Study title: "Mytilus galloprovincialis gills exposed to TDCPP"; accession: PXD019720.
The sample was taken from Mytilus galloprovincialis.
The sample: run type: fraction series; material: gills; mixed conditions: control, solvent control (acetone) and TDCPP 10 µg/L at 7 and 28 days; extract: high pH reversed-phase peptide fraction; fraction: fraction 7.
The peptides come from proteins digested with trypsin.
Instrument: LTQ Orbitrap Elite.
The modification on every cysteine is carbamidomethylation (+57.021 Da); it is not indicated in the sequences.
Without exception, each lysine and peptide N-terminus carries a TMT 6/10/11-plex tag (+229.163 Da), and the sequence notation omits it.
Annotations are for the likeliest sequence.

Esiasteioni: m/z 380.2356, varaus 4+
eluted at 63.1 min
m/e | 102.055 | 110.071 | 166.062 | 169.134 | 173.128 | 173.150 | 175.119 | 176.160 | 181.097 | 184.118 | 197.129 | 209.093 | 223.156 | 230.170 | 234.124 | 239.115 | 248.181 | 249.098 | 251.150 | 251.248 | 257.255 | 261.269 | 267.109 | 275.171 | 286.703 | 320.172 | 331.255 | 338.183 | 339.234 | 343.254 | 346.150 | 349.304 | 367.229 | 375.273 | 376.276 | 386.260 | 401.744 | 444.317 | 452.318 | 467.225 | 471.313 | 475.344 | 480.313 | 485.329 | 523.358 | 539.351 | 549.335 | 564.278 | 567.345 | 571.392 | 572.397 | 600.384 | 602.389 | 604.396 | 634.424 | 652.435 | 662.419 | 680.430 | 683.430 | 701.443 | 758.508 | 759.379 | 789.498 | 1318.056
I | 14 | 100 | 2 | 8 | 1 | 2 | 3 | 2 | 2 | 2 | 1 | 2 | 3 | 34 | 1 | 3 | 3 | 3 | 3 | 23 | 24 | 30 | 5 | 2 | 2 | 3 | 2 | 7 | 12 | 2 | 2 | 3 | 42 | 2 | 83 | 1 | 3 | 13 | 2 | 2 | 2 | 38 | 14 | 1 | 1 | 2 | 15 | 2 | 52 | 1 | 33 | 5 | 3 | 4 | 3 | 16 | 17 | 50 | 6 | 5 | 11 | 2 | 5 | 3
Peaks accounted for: 376.276 -> y1 | 475.344 -> y2 | 572.397 -> y3 | 286.703 -> y3^2 | 701.443 -> y4 | 367.229 -> b1 | 184.118 -> b1^2 | 480.313 -> b2 | 567.345 -> b3 | 680.430 -> b4 | 683.430 -> y4-H2O | 549.335 -> b3-H2O | 275.171 -> b3-H2O^2 | 662.419 -> b4-H2O | 339.234 -> a1 | 452.318 -> a2 | 539.351 -> a3 | 652.435 -> a4 | 169.134 -> internal PV-CO | 197.129 -> internal PV | 223.156 -> internal LH-CO | 239.115 -> internal HE-CO | 249.098 -> internal HE-H2O | 251.150 -> internal LH | 267.109 -> internal HE | 320.172 -> internal SLH-H2O | 338.183 -> internal SLH | 467.225 -> internal SLHE | 102.055 -> immonium E | 110.071 -> immonium H | 230.170 -> cleaved tag
Potential peptides:
1. HISLHEPVK (99%)
Modified residues: only the fixed ones | Monoisotopic mass: 1516.9131 Da | Precursor mass error: +0.1 ppm | Cleavages seen: 8 of 8 | Precursor neutral mass: 1516.913 Da | Order not shown by the fragments: none